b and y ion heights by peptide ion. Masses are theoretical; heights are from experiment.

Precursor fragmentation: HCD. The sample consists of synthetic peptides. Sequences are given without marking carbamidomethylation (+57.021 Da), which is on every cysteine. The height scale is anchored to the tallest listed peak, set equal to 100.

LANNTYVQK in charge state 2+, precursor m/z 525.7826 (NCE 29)
147.113 34 y1
185.128 72 b2
275.171 24 y2
299.171 8 b3
374.240 18 y3
433.722 18 y7++
469.241 26 y8++
514.262 45 b5
537.303 23 y4
677.325 18 b6
752.394 33 y6
866.437 100 y7
937.474 32 y8

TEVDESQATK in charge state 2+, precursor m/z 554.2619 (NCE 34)
147.113 8 y1
231.098 100 b2
248.160 6 y2
319.198 9 y3
330.166 2 b3
389.682 2 y7++
439.217 6 y8++
447.256 2 y4
534.288 23 y5
663.331 20 y6
778.358 86 y7
877.426 71 y8
1006.469 2 y9

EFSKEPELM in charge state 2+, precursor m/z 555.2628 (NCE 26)
150.058 100 y1
263.142 51 y2
277.118 8 b2
392.185 2 y3
417.207 1 y7++
424.195 2 b7++
489.238 23 y4
492.245 3 b4
618.280 5 y5
621.288 8 b5
718.341 2 b6
746.375 8 y6
833.407 45 y7
847.383 33 b7
960.467 26 b8

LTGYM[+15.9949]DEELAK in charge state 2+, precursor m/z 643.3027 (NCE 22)
147.113 10 y1
215.139 64 b2
218.150 11 y2
272.160 3 b3
331.234 6 y3
426.194 6 y7++
435.224 6 b4
460.277 4 y4
507.726 4 y8++
536.237 47 y9++
582.259 8 b5
586.761 100 y10++
589.319 4 y5
697.286 2 b6
704.346 17 y6
851.382 28 y7
955.371 4 b8
1014.445 7 y8
1068.455 5 b9
1071.466 90 y9
1139.493 5 b10
1172.514 10 y10